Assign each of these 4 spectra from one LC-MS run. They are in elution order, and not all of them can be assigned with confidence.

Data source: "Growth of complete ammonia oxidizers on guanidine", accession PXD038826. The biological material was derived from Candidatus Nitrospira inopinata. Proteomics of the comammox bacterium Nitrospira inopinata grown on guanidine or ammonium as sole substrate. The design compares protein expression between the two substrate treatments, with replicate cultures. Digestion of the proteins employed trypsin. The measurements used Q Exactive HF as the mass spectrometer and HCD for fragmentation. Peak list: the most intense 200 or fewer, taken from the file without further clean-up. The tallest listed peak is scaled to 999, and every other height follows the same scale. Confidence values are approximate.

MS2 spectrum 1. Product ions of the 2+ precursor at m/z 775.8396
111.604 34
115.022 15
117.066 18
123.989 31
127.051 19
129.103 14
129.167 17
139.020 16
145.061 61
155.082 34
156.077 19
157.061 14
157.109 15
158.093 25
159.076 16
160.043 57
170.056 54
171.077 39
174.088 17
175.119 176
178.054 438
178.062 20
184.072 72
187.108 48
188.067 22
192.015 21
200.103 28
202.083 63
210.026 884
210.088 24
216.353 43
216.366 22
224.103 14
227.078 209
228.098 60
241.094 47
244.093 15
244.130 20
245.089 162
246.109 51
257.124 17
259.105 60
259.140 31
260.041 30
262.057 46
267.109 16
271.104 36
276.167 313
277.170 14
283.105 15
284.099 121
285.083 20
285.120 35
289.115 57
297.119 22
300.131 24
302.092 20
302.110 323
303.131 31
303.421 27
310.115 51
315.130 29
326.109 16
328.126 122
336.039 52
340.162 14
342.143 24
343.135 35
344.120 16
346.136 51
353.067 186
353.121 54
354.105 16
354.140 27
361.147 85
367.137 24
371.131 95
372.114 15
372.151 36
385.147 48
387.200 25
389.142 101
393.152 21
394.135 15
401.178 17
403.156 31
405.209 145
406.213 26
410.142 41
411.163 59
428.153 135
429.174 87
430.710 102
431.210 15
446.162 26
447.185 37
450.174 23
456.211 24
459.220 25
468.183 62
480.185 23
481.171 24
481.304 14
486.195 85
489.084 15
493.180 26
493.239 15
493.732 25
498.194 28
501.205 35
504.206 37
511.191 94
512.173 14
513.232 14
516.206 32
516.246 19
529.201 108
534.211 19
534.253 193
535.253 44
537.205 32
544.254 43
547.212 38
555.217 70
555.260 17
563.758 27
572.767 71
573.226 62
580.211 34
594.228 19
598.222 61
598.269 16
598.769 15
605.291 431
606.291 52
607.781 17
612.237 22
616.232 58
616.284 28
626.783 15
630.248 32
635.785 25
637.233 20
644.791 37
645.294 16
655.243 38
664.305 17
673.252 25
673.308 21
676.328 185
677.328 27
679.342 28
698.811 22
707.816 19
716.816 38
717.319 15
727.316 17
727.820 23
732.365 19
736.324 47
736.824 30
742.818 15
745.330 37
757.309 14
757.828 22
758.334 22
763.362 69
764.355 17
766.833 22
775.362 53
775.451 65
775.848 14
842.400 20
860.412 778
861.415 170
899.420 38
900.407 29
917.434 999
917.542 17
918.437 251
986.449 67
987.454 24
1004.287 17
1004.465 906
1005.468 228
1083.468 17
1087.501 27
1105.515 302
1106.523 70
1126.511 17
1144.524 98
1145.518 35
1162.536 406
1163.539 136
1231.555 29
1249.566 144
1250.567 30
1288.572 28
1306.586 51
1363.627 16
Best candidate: (+43.01)-GSGGSGTSGPSAAEETR
Probability: 0.80
Competing matches: none
Neutral mass: 1549.665 Da
Annotated peaks:
917.43	y9
1004.47	y10
860.41	y8
605.29	y5
1162.54	y12
302.11	b4
276.17	y2
1105.52	y11
918.44	y9 isotope
1005.47	y10 isotope
227.08	b3-18
534.25	y4
676.33	y6
175.12	y1
861.42	y8 isotope
245.09	b3
405.21	y3
1249.57	y13
1163.54	y12 isotope
428.15	b6-18
284.10	b4-18
529.20	b7-18
430.71	y8^2+
389.14	b5
1144.52	y12-18
371.13	b5-18
361.15	a5
184.07	int(SGG-18)
572.77	y12-18^2+
1106.52	y11 isotope
763.36	y7
986.45	y10-18
202.08	int(SGG)
145.06	int(SG)
228.10	int(SGT-18)
259.11	int(GGSG)
616.23	b8-18
289.12	int(SGGS)
170.06	b2-18
606.29	y5 isotope
1306.59	y14
246.11	int(SGT)
535.25	y4 isotope
544.25	y11-18^2+
716.82	y16-18^2+
899.42	y9-18
547.21	b7
644.79	y14-18^2+
1145.52	y12-18 isotope
155.08	int(GP)
303.13	int(GSGT)
259.14	y2-17
1250.57	y13 isotope
900.41	y9-17
1231.56	y13-18
1288.57	y14-18
616.28	y13-18^2+
1087.50	y11-18
677.33	y6 isotope
446.16	b6
406.21	y3 isotope
158.09	y1-17
673.25	b9-18
387.20	y3-18
493.73	y10-18^2+
459.22	y9^2+
987.45	y10-18 isotope
456.21	int(PSAAE)
188.07	b2
766.83	prec-18^2+
673.31	y15-18^2+
842.40	y8-18
516.25	y4-18
127.05	int(SG-18)
117.07	int(SG-28)
159.08	int(GT)
645.29	y14-18^2+ isotope
431.21	y8^2+ isotope
717.32	y16-18^2+ isotope
157.11	y1-18
277.17	y2 isotope

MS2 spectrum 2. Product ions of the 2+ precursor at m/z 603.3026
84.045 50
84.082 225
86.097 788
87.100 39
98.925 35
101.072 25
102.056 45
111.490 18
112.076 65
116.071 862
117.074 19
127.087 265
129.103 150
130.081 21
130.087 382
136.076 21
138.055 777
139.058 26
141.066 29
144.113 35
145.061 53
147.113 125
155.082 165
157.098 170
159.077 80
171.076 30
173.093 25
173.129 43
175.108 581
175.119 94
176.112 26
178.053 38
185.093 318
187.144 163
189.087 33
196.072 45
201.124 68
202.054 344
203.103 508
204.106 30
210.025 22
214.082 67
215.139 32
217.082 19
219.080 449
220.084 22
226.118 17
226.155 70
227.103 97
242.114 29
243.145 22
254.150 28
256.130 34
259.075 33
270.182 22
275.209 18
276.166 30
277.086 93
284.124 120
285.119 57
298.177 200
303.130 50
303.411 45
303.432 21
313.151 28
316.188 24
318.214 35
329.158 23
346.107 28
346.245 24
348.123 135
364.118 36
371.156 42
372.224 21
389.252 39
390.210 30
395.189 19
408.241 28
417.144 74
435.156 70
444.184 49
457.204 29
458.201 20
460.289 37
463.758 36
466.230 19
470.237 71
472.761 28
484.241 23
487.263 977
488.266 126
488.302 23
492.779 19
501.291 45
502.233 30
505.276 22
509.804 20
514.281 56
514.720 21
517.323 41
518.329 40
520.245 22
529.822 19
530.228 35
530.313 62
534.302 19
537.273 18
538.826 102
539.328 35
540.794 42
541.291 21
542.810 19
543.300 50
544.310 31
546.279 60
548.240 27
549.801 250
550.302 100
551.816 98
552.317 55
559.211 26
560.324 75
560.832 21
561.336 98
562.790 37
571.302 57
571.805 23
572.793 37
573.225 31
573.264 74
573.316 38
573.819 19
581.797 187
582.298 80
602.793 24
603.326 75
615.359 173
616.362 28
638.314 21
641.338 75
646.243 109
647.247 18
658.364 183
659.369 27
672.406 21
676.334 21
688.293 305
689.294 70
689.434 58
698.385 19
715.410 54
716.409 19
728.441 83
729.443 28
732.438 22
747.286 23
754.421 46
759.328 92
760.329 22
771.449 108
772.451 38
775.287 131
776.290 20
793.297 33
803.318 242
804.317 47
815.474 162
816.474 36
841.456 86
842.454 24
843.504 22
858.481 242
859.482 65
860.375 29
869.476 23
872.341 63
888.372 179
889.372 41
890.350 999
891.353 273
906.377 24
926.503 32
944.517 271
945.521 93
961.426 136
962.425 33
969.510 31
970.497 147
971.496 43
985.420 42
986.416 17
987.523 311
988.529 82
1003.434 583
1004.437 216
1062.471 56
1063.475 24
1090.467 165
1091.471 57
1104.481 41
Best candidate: AM(+15.99)ESLK(+43.01)PNTR
Probability: 0.90
Competing matches: none
Mods: oxidation on M2 and carbamylation on K6
Formula: C48H84N16O18S
Calculated monoisotopic mass: 1204.5870 Da
Mass error: +3.0 ppm
Protein's organism: Candidatus Nitrospira
Neutral mass: 1204.591 Da
Stretches of unproven order: A1-M2
Annotated peaks:
487.26	y4
86.10	immonium L/I
219.08	b2
987.52	y8
858.48	y7
658.36	y5
155.08	b2-64
970.50	y8-17
348.12	b3
488.27	y4 isotope
284.12	b3-64
771.45	y6
175.12	y1
841.46	y7-17
988.53	y8 isotope
641.34	y5-17
417.14	b4-18
470.24	y4-17
435.16	b4
859.48	y7 isotope
571.30	prec-64^2+
84.05	immonium E-18
754.42	y6-17
102.06	immonium E
971.50	y8-17 isotope
371.16	b4-64
87.10	immonium L/I isotope
772.45	y6 isotope
364.12	int(M(+15.99)ES)
530.23	b5-18
969.51	y8-18
276.17	y2
390.21	y3
457.20	b8-17^2+
313.15	int(PNT)
346.11	int(M(+15.99)ES-18)
659.37	y5 isotope
548.24	b5
842.45	y7-17 isotope
484.24	b5-64
571.81	prec-64^2+ isotope
220.08	b2 isotope
520.25	a5
372.22	int(SLK(+43.01))

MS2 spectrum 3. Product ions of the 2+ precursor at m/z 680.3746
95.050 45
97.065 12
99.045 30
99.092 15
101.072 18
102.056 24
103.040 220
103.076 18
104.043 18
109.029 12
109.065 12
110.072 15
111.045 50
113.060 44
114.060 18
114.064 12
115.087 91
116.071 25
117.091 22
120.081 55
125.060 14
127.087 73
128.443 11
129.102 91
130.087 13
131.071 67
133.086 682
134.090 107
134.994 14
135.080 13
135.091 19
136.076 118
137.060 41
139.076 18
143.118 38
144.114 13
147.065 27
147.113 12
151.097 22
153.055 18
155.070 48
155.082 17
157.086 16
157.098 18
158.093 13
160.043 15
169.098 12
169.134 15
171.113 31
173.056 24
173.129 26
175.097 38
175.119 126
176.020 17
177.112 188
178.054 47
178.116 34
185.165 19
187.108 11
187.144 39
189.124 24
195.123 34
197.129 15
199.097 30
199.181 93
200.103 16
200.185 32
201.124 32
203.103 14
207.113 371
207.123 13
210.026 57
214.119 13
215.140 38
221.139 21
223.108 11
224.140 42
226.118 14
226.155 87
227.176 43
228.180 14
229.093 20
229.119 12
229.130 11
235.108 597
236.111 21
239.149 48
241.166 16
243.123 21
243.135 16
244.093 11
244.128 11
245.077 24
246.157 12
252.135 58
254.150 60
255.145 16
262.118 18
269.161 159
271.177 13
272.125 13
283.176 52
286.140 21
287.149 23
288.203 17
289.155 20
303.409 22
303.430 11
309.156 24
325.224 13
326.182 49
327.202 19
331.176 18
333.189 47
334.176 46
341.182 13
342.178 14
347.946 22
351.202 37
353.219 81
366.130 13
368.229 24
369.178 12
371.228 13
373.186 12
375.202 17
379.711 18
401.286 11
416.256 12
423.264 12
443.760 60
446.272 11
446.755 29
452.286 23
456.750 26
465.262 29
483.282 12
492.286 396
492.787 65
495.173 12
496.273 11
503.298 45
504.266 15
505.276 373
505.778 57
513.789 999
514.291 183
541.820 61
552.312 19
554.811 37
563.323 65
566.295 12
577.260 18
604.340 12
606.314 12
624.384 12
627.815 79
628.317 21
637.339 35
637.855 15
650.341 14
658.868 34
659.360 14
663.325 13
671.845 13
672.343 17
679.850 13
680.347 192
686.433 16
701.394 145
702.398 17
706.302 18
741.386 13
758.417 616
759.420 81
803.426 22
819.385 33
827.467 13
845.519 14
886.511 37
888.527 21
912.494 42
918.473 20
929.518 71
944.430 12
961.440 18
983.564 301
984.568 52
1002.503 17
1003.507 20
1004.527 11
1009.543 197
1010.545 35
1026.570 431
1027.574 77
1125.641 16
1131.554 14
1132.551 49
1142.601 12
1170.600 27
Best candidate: AYVPK(+43.01)GPTGIGTR
Probability: 0.90
Competing matches: none
Mods: carbamylation on K5
Formula: C60H98N18O18
Calculated monoisotopic mass: 1358.7306 Da
Mass error: +2.9 ppm
Protein's organism: Candidatus Nitrospira
Neutral mass: 1358.735 Da
Stretches of unproven order: A1-Y2, G11-T12
Annotated peaks:
513.79	y10^2+
758.42	y8
235.11	b2
1026.57	y10
505.28	b10-18^2+
207.11	a2
1009.54	b10-18
514.29	y10^2+ isotope
269.16	int(PK(+43.01))
701.39	y7
175.12	y1
136.08	immonium Y
759.42	y8 isotope
1027.57	y10 isotope
127.09	int(GP-28)
929.52	y9
563.32	y11^2+
505.78	b10-18^2+ isotope
326.18	int(PK(+43.01)G)
333.19	y3
334.18	b3
503.30	y5
912.49	y9-17
143.12	int(GI-28)
554.81	y11-17^2+
351.20	y7^2+
1010.55	b10-18 isotope
171.11	int(GI)
465.26	y9^2+
456.75	y9-17^2+
368.23	int(VPK(+43.01))
236.11	b2 isotope
379.71	y8^2+
702.40	y7 isotope
155.08	int(GP)
241.17	int(PK(+43.01)-28)
1125.64	y11
197.13	int(VP)
169.13	int(VP-28)
158.09	y1-17
741.39	y8-17
604.34	y6
446.27	y4
229.13	int(K(+43.01)G)

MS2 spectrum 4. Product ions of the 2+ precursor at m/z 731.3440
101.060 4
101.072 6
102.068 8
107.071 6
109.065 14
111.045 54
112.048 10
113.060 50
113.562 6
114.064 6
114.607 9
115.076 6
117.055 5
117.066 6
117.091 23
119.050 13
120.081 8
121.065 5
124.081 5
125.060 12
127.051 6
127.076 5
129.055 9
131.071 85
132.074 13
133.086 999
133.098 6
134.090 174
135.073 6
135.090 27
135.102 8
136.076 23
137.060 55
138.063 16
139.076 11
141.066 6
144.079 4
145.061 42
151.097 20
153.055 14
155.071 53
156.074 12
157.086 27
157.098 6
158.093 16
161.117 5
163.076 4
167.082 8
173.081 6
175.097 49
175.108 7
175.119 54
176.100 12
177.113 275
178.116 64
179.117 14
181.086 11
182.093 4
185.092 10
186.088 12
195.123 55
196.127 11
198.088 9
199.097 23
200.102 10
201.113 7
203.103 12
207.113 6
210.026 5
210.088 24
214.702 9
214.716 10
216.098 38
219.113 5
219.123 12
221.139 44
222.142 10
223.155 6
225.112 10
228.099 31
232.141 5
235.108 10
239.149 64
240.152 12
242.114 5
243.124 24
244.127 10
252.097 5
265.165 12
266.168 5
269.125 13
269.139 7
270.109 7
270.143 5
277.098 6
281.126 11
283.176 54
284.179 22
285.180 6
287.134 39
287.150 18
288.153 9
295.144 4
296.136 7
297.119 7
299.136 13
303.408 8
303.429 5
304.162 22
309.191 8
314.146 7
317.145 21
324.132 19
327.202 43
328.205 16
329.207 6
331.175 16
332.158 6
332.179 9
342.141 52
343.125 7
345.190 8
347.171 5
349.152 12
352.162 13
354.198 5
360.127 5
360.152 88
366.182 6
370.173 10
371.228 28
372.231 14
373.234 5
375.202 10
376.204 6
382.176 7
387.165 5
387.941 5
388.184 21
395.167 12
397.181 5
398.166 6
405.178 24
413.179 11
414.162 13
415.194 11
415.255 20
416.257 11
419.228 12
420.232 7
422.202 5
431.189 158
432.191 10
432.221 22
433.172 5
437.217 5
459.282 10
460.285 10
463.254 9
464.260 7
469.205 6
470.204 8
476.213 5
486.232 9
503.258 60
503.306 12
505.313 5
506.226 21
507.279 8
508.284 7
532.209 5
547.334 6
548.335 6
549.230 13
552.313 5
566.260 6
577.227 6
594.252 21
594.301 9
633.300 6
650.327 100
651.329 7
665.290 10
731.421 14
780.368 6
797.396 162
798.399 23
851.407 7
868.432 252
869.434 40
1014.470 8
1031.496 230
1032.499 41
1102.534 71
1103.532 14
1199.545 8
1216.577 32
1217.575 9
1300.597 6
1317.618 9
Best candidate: (+43.01)-TTNAYAFFAQER
Probability: 0.85
Competing matches: none
Mods: carbamylation on the N-terminus
Formula: C65H92N18O21
Calculated monoisotopic mass: 1460.6684 Da
Mass error: +3.4 ppm
Protein's organism: Candidatus Nitrospira
Neutral mass: 1460.673 Da
Stretches of unproven order: none
Annotated peaks:
868.43	y7
1031.50	y8
797.40	y6
431.19	b4
650.33	y5
360.15	b3
1102.53	y9
503.26	y4
175.12	y1
342.14	b3-18
145.06	b1
1032.50	y8 isotope
869.43	y7 isotope
287.13	y2-17
1216.58	y10
228.10	b2-18
136.08	immonium Y
798.40	y6 isotope
432.22	y3
304.16	y2
594.25	b5
158.09	y1-17
1103.53	y9 isotope
414.16	b4-17
349.15	int(NAY)
415.19	y3-17
413.18	b4-18
432.19	b4 isotope
665.29	b6
486.23	y4-17
1317.62	y11
1217.58	y10 isotope
120.08	immonium F
1199.55	y10-17
1014.47	y8-17
851.41	y7-17
651.33	y5 isotope
343.13	b3-17
382.18	int(YAF)
366.18	int(AFF)
633.30	y5-17
566.26	a5
1300.60	y11-17
577.23	b5-17
780.37	y6-17
101.07	immonium Q
332.16	a3
117.07	a1
347.17	int(FAQ)
476.21	int(FAQE)
437.22	int(AFFA)